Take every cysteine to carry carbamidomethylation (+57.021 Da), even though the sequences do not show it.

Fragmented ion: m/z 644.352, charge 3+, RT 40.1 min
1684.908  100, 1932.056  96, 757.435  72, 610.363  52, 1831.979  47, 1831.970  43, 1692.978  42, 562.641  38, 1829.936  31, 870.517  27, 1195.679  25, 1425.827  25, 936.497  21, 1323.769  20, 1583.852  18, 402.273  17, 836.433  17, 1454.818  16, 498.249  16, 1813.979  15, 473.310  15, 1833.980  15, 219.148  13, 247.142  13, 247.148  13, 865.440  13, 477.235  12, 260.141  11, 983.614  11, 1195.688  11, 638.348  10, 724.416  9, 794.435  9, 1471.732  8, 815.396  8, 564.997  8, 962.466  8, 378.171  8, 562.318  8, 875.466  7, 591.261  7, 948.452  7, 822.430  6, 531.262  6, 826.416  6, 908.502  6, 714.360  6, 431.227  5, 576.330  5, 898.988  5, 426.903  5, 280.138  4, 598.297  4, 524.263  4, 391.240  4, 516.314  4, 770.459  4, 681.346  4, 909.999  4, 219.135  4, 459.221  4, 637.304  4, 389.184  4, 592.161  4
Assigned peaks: 219.148 (a2) | 247.142 (b2) | 260.141 (int MK) | 280.138 (int HAA) | 389.184 (int EMK) | 402.273 (y4) | 459.221 (b4-H2O) | 473.310 (y5) | 477.235 (b4) | 531.262 (b9(2+)) | 610.363 (y6) | 638.348 (p-H2O(3+)) | 757.435 (y7) | 836.433 (b15(2+)) | 870.517 (y8) | 948.452 (b8) | 983.614 (y9) | 1195.679 (y11) | 1323.769 (y12) | 1454.818 (y13) | 1583.852 (y14) | 1684.908 (y15) | 1813.979 (y16-H2O) | 1831.979 (y16)
Likeliest peptide: VFTEMKPDIIFHAAALK - 99%
Chemical formula: C91H143N21O23S
Theoretical neutral mass: 1930.0386 Da
Cleavages seen: 13 of 16
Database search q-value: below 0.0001
Protein: UDP-N-acetylglucosamine 4,6-dehydratase/UDP-D-quinovosamine 4-dehydrogenase (CCNA_03316, A0A0H3CEK5)
Residues: 354-370
Precursor neutral mass: 1930.034 Da

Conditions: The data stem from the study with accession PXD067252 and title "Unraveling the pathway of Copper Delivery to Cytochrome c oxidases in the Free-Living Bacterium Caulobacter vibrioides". Sample species: Caulobacter vibrioides NA1000. Proteolytic enzyme: trypsin. Spectra from timsTOF Pro.